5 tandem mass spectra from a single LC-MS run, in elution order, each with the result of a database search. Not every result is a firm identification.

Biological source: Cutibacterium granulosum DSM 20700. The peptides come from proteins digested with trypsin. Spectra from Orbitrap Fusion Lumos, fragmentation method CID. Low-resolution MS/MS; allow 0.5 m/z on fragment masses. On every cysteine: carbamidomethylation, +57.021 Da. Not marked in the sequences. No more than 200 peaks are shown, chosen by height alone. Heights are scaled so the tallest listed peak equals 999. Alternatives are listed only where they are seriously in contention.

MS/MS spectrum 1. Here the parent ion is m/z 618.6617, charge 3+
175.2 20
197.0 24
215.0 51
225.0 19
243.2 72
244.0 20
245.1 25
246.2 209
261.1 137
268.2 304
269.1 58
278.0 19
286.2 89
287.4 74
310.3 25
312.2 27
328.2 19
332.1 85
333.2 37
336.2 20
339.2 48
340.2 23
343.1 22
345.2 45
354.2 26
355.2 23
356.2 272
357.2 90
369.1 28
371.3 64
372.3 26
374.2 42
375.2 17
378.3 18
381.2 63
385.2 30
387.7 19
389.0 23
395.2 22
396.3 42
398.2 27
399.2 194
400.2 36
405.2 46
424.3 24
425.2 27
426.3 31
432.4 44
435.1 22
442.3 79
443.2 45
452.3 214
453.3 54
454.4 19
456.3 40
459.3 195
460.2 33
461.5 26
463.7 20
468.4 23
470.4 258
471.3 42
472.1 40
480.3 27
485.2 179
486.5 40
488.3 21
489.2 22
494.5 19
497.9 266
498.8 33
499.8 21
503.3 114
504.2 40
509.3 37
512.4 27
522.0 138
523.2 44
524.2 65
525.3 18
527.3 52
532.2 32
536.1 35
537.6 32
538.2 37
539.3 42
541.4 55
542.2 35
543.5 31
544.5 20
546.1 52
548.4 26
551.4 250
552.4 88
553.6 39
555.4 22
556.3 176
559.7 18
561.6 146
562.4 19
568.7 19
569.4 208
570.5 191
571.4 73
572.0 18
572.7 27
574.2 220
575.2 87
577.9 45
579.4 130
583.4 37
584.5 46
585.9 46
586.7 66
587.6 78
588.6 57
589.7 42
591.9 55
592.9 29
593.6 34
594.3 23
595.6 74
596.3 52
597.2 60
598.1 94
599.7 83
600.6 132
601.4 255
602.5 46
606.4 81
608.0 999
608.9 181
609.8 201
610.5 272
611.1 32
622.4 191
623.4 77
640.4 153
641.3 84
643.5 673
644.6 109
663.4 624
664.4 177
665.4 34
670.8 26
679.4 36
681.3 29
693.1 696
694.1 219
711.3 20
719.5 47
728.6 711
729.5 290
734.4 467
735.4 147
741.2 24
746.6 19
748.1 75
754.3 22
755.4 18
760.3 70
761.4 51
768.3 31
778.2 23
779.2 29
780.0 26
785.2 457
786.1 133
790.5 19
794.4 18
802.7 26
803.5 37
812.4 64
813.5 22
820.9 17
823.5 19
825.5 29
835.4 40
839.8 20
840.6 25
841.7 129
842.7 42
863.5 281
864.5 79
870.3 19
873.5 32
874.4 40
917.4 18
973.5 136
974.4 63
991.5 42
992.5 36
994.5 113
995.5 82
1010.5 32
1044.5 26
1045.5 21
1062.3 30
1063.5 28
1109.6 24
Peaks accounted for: 175.2 = y1 | 503.3 = y4 | 574.2 = y5 | 734.4 = y6 | 522.0 = y10 2+ | 579.4 = y11 2+ | 608.0 = y12 2+ | 643.5 = y13 2+ | 693.1 = y14 2+ | 728.6 = y15 2+ | 785.2 = y16 2+ | 841.7 = y17 2+ | 286.2 = b3 | 399.2 = b4 | 470.4 = b5 | 569.4 = b6 | 640.4 = b7 | 812.4 = b9 | 556.3 = y5-H2O | 268.2 = b3-H2O | 452.3 = b5-H2O | 551.4 = b6-H2O | 622.4 = b7-H2O | 400.2 = b4 13C | 453.3 = b5-H2O 13C | 471.3 = b5 13C | 504.2 = y4 13C | 552.4 = b6-H2O 13C | 575.2 = y5 13C | 623.4 = b7-H2O 13C | 641.3 = b7 13C | 735.4 = y6 13C | 813.5 = b9 13C
Best match: ATILAVAGN[Deamidated]GGHGCASIKR (confidence 95%)
PTMs: deamidation on N9 | Matched intensity: 43%

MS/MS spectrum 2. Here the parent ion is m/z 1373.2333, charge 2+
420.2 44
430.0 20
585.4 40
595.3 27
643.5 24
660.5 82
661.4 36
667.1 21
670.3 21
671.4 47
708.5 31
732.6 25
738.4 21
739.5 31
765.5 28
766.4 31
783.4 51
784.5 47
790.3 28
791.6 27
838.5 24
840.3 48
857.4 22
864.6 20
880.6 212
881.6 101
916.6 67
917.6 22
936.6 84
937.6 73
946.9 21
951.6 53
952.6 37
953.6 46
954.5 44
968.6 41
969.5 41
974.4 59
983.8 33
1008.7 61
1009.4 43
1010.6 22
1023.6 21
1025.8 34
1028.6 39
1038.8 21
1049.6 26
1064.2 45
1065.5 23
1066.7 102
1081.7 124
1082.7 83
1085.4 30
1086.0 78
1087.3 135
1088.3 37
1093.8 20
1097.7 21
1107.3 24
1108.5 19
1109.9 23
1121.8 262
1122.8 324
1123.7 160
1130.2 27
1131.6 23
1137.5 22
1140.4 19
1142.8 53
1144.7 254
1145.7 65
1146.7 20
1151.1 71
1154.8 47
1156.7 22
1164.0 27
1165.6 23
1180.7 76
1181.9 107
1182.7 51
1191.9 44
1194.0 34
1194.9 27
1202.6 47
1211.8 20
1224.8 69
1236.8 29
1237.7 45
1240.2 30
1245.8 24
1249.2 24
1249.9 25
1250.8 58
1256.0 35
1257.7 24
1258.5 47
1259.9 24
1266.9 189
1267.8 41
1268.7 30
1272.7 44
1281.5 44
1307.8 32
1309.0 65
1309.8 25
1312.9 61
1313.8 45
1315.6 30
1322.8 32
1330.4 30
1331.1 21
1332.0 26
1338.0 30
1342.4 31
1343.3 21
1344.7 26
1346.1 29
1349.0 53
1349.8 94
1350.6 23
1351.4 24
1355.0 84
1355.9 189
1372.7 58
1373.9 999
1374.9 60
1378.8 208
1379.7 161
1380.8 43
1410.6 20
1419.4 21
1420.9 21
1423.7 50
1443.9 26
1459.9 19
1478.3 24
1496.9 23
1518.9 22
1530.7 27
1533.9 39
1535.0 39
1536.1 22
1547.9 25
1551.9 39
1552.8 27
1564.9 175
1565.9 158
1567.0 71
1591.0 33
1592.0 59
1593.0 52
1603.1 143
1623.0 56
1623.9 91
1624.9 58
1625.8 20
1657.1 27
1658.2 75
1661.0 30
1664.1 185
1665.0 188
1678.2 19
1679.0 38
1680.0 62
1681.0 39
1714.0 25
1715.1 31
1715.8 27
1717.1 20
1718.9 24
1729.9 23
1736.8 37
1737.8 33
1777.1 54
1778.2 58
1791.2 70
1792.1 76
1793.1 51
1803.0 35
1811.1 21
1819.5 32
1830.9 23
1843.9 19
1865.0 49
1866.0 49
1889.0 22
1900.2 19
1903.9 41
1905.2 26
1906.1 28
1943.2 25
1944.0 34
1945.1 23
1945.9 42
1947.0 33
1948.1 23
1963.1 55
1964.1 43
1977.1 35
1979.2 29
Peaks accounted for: 937.6 = y7 | 1066.7 = y8 | 1322.8 = y10 | 1565.9 = y13 | 1665.0 = y14 | 1906.1 = y16 | 953.6 = y16 2+ | 1963.1 = y17 | 1025.8 = y18 2+ | 1224.8 = y21 2+ | 1281.5 = y22 2+ | 1338.0 = y23 2+ | 968.6 = b9 | 1081.7 = b10 | 1180.7 = b11 | 1551.9 = b15 | 1680.0 = b16 | 643.5 = y5-H2O | 1049.6 = y8-NH3 | 1547.9 = y13-H2O | 1889.0 = y16-NH3 | 765.5 = b7-H2O | 766.4 = b7-NH3 | 951.6 = b9-NH3 | 1249.9 = b12-H2O | 1250.8 = b12-NH3 | 1349.8 = b13-NH3 | 1533.9 = b15-H2O | 952.6 = b9-NH3 13C | 1082.7 = b10 13C | 1350.6 = b13-NH3 13C | 1535.0 = b15-H2O 13C | 1552.8 = b15 13C | 1567.0 = y13 13C | 1681.0 = b16 13C | 1964.1 = y17 13C
Best match: AIIFNHSGQIVSVGQKEFEQ[Deamidated]IFPR (confidence 85%) or something unlisted (confidence 15%)
PTMs: deamidation on Q20 | Matched intensity: 18%

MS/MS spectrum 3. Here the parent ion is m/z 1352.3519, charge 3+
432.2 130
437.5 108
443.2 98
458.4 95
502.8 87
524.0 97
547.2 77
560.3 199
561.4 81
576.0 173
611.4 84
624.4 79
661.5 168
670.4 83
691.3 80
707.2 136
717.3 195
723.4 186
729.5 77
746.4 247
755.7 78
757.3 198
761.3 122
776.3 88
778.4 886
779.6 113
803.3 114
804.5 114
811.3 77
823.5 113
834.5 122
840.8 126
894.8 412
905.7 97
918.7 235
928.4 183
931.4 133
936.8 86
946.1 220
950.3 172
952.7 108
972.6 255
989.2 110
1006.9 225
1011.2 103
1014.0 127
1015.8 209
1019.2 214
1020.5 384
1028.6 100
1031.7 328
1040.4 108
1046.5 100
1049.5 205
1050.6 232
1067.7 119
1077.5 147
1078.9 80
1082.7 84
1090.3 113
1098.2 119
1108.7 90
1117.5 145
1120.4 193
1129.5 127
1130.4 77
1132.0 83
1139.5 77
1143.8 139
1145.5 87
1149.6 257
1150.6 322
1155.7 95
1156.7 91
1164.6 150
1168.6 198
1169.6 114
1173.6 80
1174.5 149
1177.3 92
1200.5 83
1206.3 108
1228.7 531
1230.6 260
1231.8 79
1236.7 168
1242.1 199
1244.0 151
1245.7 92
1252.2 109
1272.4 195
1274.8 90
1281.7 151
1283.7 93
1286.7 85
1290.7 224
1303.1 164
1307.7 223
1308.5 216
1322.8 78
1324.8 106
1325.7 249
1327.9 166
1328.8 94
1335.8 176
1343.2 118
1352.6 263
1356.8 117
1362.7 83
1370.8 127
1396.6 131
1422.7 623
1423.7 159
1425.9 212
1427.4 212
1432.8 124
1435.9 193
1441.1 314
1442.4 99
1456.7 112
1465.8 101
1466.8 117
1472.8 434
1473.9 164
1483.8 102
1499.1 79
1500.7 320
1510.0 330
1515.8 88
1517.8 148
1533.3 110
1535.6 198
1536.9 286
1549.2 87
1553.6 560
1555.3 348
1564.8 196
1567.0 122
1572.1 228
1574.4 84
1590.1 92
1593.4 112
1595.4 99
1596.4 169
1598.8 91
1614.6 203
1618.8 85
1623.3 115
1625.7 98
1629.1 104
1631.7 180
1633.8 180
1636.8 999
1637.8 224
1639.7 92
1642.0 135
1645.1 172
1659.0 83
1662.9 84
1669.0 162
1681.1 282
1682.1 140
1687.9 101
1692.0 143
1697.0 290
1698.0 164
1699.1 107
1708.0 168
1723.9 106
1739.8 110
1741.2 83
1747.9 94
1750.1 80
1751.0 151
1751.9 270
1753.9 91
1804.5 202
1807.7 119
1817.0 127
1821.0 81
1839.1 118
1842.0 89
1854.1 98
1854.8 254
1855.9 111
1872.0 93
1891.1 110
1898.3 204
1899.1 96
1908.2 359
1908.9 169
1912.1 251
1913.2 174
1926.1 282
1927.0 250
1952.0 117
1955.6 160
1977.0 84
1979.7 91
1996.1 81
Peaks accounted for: 432.2 = y4 | 560.3 = y5 | 1228.7 = y11 | 1143.8 = y21 2+ | 1236.7 = y23 2+ | 1441.1 = y27 2+ | 1842.0 = y34 2+ | 803.3 = b7 | 950.3 = b8 | 1174.5 = b10 | 1370.8 = b12 | 1483.8 = b13 | 1356.8 = b25 2+ | 1747.9 = b32 2+ | 1020.5 = b9-NH3 | 746.4 = y7 or b6 | 561.4 = y5 13C
Best match: Q[Deamidated]LEFNLGFSHPVIVDAPEGITFAVENPTHFSVQGIDK as its M+1 isotope (confidence 25%) or QLEFN[Deamidated]LGFSHPVIVDAPEGITFAVEN[Deamidated]PTHFSVQGIDK (confidence 20%) or Q[Deamidated]LEFNLGFSHPVIVDAPEGITFAVEN[Deamidated]PTHFSVQGIDK (confidence 10%) or QLEFNLGFSHPVIVDAPEGITFAVENPTHFSVQ[Deamidated]GIDK as its M+1 isotope (confidence 5%) or something unlisted (confidence 40%)

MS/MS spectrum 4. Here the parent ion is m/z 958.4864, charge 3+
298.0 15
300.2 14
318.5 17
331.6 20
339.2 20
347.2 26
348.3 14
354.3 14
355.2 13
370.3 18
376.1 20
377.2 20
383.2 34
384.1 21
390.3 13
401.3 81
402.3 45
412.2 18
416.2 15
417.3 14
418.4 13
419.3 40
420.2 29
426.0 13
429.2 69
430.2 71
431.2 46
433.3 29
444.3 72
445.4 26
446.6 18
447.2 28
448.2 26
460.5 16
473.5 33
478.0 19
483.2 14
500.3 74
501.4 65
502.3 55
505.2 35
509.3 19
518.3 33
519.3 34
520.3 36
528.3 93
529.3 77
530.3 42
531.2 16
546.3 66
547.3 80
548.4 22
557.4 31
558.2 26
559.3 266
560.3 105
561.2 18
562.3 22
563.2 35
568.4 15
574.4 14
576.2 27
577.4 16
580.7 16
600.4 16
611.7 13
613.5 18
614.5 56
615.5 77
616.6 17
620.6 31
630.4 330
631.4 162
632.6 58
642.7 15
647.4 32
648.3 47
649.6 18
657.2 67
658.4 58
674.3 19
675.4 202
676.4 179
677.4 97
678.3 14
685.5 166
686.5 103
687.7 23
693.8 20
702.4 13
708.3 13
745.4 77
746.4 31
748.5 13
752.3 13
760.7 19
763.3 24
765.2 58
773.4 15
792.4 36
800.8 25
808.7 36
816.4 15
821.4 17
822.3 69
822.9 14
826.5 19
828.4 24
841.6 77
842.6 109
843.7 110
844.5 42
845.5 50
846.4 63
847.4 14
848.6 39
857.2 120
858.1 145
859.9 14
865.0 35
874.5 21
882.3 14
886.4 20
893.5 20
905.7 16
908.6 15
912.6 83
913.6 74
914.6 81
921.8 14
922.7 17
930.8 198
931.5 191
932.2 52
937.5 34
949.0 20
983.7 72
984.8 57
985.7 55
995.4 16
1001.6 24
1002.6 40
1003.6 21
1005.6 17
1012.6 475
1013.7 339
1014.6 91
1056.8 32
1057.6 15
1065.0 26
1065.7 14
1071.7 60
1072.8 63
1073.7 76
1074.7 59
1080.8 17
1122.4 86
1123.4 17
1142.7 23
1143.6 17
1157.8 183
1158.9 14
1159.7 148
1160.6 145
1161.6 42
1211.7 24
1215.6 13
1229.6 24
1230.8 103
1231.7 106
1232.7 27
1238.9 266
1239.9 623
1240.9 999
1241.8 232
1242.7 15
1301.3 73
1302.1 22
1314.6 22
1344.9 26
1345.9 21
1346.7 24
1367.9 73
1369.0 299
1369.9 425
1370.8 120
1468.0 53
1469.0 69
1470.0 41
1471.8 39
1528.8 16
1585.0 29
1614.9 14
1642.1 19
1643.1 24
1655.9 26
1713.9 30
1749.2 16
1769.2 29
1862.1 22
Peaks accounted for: 347.2 = y3 | 559.3 = y5 | 630.4 = y6 | 745.4 = y7 | 1012.6 = y10 | 1159.7 = y11 | 1230.8 = y12 | 562.3 = b5 | 846.4 = b8 | 1713.9 = b17 | 1122.4 = b22 2+ | 1157.8 = b23 2+ | 444.3 = y4-H2O | 828.4 = b8-H2O | 560.3 = y5 13C | 631.4 = y6 13C | 746.4 = y7 13C | 847.4 = b8 13C | 1013.7 = y10 13C
Best match: DIMAMGARPIGVMN[Deamidated]ALAFGPLDAPDTAR as its M+1 isotope (confidence 50%) or DIMAMGARPIGVMNALAFGPLDAPDTAR as its M+2 isotope (confidence 40%)
Either deamidation, or the instrument picked a heavier isotope.
From protein: Phosphoribosylformylglycinamidine synthase subunit PurL (purL, A0A9X5R4J5) | Position in protein: 127-154

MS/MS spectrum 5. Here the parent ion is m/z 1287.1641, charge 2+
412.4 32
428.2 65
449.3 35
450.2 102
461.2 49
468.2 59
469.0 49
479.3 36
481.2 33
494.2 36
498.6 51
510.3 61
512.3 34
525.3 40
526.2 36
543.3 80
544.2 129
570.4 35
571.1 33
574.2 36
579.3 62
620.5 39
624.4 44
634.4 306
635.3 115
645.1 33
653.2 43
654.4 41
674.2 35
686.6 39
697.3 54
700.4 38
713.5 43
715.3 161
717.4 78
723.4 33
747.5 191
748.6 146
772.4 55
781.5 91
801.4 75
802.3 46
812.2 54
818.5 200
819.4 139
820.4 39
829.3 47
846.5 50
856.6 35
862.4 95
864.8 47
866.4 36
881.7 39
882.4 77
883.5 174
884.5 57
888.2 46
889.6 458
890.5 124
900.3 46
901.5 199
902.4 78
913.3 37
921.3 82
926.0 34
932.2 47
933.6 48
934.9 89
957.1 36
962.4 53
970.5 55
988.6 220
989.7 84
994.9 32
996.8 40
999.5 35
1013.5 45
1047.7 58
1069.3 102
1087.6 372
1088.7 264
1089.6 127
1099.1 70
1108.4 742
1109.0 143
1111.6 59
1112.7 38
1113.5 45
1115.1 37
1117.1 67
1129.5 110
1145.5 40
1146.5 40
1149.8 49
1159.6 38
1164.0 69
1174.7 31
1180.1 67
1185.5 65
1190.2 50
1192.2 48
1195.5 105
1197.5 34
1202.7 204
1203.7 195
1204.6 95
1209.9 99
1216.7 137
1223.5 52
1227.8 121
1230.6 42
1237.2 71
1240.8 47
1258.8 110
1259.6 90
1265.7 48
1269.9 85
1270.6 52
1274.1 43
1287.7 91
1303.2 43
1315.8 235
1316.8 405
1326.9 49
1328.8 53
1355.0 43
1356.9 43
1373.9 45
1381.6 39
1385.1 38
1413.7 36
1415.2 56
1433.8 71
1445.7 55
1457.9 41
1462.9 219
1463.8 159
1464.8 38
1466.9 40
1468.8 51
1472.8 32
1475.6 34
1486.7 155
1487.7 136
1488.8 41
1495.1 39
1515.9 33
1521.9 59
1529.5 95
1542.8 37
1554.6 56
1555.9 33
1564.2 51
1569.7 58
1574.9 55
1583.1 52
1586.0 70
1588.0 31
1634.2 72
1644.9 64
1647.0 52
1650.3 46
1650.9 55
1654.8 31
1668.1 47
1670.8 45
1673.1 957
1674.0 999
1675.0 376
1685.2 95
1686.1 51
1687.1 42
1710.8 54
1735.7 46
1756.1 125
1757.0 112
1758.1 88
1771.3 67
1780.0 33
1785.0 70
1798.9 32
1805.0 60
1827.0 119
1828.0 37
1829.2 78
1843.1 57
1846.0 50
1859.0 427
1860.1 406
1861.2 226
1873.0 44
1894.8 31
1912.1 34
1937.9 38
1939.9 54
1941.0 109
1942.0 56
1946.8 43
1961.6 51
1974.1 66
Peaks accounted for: 634.4 = y6 | 747.5 = y7 | 818.5 = y8 | 889.6 = y9 | 988.6 = y10 | 1087.6 = y11 | 1202.7 = y12 | 1315.8 = y13 | 1462.9 = y14 | 1673.1 = y16 | 1859.0 = y18 | 1974.1 = y19 | 1108.4 = y22 2+ | 715.3 = b7 | 772.4 = b8 | 901.5 = b9 | 1111.6 = b11 | 1258.8 = b12 | 1486.7 = b14 | 1756.1 = b17 | 1827.0 = b18 | 1785.0 = y17-NH3 | 1227.8 = y24-H2O 2+ | 883.5 = b9-H2O | 1468.8 = b14-H2O | 635.3 = y6 13C | 890.5 = y9 13C | 902.4 = b9 13C | 989.7 = y10 13C | 1088.7 = y11 13C | 1112.7 = b11 13C | 1203.7 = y12 13C | 1259.6 = b12 13C | 1463.8 = y14 13C | 1487.7 = b14 13C | 1674.0 = y16 13C | 1757.0 = b17 13C | 1828.0 = b18 13C | 1860.1 = y18 13C
Best match: TKEPGSN[Deamidated]GEPLFLDVVAALSEGVSR (confidence 98%)
PTMs: deamidation on N7 | Matched intensity: 48%